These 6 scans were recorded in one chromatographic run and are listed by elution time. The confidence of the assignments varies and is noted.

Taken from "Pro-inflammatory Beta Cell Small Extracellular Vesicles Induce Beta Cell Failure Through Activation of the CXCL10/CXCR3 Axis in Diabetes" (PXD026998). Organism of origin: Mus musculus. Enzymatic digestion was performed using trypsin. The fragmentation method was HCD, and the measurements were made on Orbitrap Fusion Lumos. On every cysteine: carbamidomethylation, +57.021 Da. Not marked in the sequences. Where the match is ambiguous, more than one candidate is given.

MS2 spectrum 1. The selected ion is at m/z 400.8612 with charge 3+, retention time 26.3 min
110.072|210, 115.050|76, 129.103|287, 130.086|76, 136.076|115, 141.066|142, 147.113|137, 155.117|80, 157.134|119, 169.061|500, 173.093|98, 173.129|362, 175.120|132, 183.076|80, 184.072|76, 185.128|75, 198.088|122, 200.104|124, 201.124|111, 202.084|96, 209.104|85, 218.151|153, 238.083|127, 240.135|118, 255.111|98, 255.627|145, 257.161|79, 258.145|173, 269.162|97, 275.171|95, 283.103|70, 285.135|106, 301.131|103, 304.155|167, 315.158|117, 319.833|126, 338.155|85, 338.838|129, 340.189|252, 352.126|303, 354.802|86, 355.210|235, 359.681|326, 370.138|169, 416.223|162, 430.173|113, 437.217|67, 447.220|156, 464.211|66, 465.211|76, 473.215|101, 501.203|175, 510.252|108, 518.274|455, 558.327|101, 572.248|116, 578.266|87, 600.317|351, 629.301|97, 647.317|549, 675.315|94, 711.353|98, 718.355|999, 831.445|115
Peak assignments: y1 147.11 | y2 218.15 | y3 355.21 | y4 518.27 | y5 647.32 | y6 718.36 | y6^2 359.68 | y7 831.45 | y7^2 416.22 | y9^3 319.83 | y10^3 338.84 | b5 370.14 | y1-H2O 129.10 | y1-NH3 130.09 | y2-NH3 201.12 | y5-H2O 629.30 | y5-H2O^2 315.16 | b2-H2O 169.06 | b4-H2O 283.10 | b5-H2O 352.13 | b6-H2O 465.21 | GG internal 115.05 | LA-CO internal 157.13 | GGS(-18.01) internal 184.07 | LA internal 185.13 | HA internal 209.10 | GS(-18.01)L internal 240.14 | YH internal 301.13 | EYH internal 430.17 | imm. H 110.07 | imm. Y 136.08
Sequences that fit:
  EGGGS(-18.01)LAEYHAK	weak
  E(-18.01)GGGSLAEYHAK	very weak
The doubt is over which residue is modified.
Protein's organism: Bos taurus

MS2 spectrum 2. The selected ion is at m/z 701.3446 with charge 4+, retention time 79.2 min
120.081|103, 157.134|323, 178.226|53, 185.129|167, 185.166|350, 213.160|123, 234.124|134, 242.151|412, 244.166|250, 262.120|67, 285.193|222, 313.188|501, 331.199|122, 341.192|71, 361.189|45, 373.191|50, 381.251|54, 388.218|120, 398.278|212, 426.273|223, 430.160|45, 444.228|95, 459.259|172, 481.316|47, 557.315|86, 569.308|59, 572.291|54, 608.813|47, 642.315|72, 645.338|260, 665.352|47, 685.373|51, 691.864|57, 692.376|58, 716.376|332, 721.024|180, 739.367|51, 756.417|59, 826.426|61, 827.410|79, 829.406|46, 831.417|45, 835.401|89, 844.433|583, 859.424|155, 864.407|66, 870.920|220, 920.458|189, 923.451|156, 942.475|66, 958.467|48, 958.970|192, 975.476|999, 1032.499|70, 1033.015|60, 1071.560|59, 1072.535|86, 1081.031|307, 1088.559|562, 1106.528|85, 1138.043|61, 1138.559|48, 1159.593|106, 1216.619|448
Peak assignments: y3 341.19 | y5 569.31 | y15^2 859.42 | y16^2 923.45 | y17^2 958.97 | y18^2 1032.50 | y19^2 1081.03 | y19^3 721.02 | y20^2 1138.04 | b2 213.16 | b6 642.32 | b7 739.37 | y19-NH3^2 1072.54 | a2 185.17 | GAL internal 242.15 | ADEN internal 430.16 | PFAQ internal 444.23 | imm. F 120.08
Sequences that fit:
  LVADENPFAQGALRSEDCFILDHGK	strong
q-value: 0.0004 | Protein's organism: Bos taurus | Order taken from the database: L1-V2, A3-E5, G11-I20, L21-D22, H23-K25

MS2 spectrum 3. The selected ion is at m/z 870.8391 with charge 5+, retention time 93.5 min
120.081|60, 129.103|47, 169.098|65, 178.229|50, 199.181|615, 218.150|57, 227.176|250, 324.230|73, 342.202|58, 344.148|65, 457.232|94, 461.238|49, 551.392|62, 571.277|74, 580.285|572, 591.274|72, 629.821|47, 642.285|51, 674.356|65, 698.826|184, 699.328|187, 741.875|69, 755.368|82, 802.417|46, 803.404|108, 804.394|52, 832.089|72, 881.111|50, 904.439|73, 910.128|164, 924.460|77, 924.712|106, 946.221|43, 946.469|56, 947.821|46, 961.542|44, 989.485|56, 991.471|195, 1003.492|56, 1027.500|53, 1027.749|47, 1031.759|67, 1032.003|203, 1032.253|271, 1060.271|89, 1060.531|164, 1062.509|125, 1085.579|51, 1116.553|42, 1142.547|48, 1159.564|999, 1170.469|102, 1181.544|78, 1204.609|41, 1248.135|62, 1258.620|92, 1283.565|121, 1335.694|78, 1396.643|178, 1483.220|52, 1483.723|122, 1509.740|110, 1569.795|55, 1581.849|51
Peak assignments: y2 218.15 | y4 461.24 | y6 674.36 | y8 904.44 | y9 991.47 | y10 1062.51 | y11 1159.56 | y11^2 580.29 | y12 1258.62 | y12^2 629.82 | y15 1581.85 | y23^3 832.09 | y24^3 881.11 | y25^3 910.13 | y26^3 947.82 | b2 227.18 | b3 342.20 | b4 457.23 | b12 1396.64 | b12^2 698.83 | b13 1509.74 | b13^2 755.37 | y1-H2O 129.10 | y11-NH3 1142.55 | y11-H2O^2 571.28 | a2 199.18 | PA internal 169.10 | PLL internal 324.23 | LDD internal 344.15 | imm. F 120.08 | b12^2 13C 699.33
Sequences that fit:
  ILDDLSPHDQFDLISFSSEATTWKPLLVPASTENVNEAK + a sodium ion in place of a proton (+21.982 Da) (site open)	weak

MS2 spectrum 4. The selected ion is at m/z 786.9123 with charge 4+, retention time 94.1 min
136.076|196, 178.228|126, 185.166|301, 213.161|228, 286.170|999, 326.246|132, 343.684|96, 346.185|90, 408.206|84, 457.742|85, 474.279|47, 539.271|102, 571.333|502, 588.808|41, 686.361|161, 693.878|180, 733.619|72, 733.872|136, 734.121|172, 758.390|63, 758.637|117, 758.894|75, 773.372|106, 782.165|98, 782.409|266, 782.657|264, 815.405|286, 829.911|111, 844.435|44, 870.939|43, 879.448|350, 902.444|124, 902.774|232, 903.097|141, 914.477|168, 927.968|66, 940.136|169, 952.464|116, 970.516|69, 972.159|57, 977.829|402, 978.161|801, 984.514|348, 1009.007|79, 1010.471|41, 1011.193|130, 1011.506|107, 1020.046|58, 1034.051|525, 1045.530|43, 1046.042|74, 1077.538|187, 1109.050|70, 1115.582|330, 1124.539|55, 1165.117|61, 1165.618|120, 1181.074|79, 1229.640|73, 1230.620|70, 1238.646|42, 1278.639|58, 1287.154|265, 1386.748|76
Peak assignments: y18^2 927.97 | y19^2 984.51 | b8 914.48 | b9 1077.54 | b14^2 815.41 | b19^2 1020.05 | b19-NH3^2 1011.51 | imm. Y 136.08
Sequences that fit:
  LELSCLTPYPIGREAPAGLERATDTGTPR selected as M+3	very weak

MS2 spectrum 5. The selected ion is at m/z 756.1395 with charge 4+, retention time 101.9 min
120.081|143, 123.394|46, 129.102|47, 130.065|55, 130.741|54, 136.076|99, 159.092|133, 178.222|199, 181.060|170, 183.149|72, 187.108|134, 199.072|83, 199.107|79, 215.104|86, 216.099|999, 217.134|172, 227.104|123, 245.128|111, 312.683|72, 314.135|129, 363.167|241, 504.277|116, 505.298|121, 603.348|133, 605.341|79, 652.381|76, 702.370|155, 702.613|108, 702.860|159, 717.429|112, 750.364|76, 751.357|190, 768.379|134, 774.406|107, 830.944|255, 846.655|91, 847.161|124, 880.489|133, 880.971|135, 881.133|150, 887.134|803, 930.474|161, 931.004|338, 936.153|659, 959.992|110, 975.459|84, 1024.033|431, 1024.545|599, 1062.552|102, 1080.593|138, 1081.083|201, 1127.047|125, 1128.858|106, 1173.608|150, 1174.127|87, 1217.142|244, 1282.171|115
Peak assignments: y5 505.30 | y10 1062.55 | y14^2 774.41 | y15^2 830.94 | y16^2 880.49 | y17^2 931.00 | y18^2 1024.03 | y19^2 1080.59 | y20^2 1173.61 | y21^2 1217.14 | y23^3 887.13 | y24^3 936.15 | y24^4 702.37 | b2 216.10 | b3 363.17 | b8 975.46 | y1-H2O 129.10 | y3-H2O^2 159.09 | b2-NH3 199.07 | PE-CO internal 199.11 | FP-CO internal 217.13 | PE internal 227.10 | FP internal 245.13 | PES internal 314.14 | imm. F 120.08
Sequences that fit:
  SQFPESWLWTVIEDLKQADKN(+0.98)GISTK	strong
Protein's organism: Bos taurus | Order taken from the database: S1-Q2, P4-E5, E13-K16, Q17-N21, G22-K26

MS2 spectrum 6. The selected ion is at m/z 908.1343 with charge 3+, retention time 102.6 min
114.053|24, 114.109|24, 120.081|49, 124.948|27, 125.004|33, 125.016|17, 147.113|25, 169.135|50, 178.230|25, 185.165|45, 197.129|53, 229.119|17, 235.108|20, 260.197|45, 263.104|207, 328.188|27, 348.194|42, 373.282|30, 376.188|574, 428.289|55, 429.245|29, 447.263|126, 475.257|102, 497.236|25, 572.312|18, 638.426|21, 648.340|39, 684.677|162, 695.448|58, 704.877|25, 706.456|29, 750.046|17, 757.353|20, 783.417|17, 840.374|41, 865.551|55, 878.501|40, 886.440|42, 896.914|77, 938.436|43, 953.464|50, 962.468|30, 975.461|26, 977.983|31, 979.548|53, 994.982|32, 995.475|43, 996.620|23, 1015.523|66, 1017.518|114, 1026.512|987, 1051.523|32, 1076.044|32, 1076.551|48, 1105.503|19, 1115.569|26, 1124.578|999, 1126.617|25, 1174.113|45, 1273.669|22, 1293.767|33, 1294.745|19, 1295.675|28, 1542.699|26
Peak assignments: y1 147.11 | y2 260.20 | y3 373.28 | y6 706.46 | y8 878.50 | y9 979.55 | y10 1126.62 | y17^2 977.98 | y18^2 1026.51 | y19^2 1076.04 | y20^2 1124.58 | y21^2 1174.11 | b2 263.10 | b3 376.19 | b4 475.26 | b5 572.31 | y20-H2O^2 1115.57 | b12-NH3 1295.68 | a2 235.11 | a3 348.19 | a4 447.26 | VP-CO internal 169.14 | VP internal 197.13 | DL internal 229.12 | DLV internal 328.19 | imm. F 120.08 | y19^2 13C 1076.55
Sequences that fit:
  FDLVPVPPNLYGDFFTGDAYVILK with a sodium ion in place of a proton (+21.982 Da) (unlocalised)	strong